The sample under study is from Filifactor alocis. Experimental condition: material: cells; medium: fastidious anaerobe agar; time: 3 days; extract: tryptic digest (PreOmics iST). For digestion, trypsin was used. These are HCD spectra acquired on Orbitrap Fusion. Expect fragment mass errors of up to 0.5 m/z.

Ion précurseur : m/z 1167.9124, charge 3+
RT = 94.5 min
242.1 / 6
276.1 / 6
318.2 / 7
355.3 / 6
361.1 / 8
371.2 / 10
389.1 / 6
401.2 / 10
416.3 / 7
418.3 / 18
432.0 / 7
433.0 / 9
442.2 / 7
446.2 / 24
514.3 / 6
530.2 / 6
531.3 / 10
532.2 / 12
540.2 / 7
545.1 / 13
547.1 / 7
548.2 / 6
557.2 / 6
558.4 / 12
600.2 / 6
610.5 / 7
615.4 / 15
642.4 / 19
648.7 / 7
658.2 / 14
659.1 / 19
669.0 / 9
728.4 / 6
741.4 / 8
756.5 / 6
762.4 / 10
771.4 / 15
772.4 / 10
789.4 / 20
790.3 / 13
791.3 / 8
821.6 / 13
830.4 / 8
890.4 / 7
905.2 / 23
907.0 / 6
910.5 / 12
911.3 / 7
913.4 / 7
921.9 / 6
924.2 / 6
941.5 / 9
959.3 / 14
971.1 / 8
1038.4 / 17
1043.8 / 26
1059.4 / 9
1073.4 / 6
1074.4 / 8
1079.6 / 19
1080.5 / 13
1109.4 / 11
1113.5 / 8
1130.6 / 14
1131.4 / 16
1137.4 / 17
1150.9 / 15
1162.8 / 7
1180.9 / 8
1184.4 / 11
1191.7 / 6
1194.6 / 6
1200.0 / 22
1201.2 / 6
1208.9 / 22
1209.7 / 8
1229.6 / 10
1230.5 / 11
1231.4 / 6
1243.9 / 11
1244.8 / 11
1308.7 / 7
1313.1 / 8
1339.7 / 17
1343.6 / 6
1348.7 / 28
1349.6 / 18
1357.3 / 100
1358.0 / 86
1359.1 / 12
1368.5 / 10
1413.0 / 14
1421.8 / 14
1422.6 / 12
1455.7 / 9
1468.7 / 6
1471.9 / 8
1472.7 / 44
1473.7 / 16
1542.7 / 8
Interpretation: IGAFGLTEPEAGSDAGGTQTVAELVGDHYILNGNK
Reliability: very strong
PTMs: none
Molecular formula: C152H237N41O54
Explained intensity: 35%
Bond coverage: 17 of 34
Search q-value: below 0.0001
Protein match: Rubredoxin (HMPREF0389_01462, D6GTM4)
Residues: 120-154
Taxon: Filifactor alocis
Measured neutral mass: 3500.715 Da
Order not fixed by the main ion series: I1-A3, L6-T7, E10-A11, G12-S13, D14-A15, G16-V21, E23-L24, D27-I30, G33-K35
Fragment assignments: 318.2 -> y3 | 432.0 -> y4 | 545.1 -> y5 | 1073.4 -> y9 | 1130.6 -> y10 | 1229.6 -> y11 | 615.4 -> y11++ | 1471.9 -> y13 | 1542.7 -> y14 | 1043.8 -> y20++ | 1208.9 -> y24++ | 1308.7 -> y26++ | 1357.3 -> y27++ | 1421.8 -> y28++ | 242.1 -> b3 | 389.1 -> b4 | 446.2 -> b5 | 789.4 -> b8 | 1230.5 -> b13 | 1137.4 -> b24++ | 941.5 -> y8-NH3 | 1113.5 -> y10-NH3 | 371.2 -> b4-H2O | 642.4 -> b7-H2O | 771.4 -> b8-H2O | 1455.7 -> b16-H2O | 531.3 -> a6 | 658.2 -> y18+++ or y6 | 821.6 -> y7 or y15++ | 1231.4 -> b13 M+1